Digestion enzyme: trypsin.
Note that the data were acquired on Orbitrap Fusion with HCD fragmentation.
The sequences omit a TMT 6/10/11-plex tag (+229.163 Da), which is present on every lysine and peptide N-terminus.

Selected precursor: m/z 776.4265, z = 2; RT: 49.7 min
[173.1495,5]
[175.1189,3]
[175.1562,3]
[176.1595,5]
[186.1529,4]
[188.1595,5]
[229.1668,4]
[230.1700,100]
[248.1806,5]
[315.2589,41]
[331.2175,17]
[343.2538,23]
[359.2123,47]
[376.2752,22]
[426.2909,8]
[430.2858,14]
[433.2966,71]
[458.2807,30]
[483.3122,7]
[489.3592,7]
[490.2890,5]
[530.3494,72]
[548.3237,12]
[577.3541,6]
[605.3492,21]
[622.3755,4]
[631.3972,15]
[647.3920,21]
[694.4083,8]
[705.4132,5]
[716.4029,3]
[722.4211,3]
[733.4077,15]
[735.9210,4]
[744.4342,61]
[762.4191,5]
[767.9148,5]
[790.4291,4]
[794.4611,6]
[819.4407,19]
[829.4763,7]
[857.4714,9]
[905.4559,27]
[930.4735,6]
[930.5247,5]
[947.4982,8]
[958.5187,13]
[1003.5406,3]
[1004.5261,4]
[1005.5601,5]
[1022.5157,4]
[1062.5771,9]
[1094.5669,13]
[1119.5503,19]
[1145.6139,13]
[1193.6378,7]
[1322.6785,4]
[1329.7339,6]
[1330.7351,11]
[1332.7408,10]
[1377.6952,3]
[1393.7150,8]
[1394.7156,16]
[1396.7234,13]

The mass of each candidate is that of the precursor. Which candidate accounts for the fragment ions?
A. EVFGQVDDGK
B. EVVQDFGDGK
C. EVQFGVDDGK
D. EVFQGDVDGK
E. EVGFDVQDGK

Answer: D
b and y ions that find a matching peak: 13 for A, 11 for B, 13 for C, 17 for D and 9 for E.

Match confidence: 0.99
Interpreted peaks: y1 376.2752, y2 433.2966, y3 548.3237, y4 647.3920, y5 762.4191, y6 819.4407, y7 947.4982, y8 1094.5669, y9 1193.6378, b1 359.2123, b2 458.2807, b3 605.3492, b4 733.4077, b5 790.4291, b6 905.4559, b7 1004.5261, b8 1119.5503, y7-NH3 930.4735, a1 331.2175, a2 430.2858, a3 577.3541, a4 705.4132, prec-NH3++ 767.9148, cleaved tag 230.1700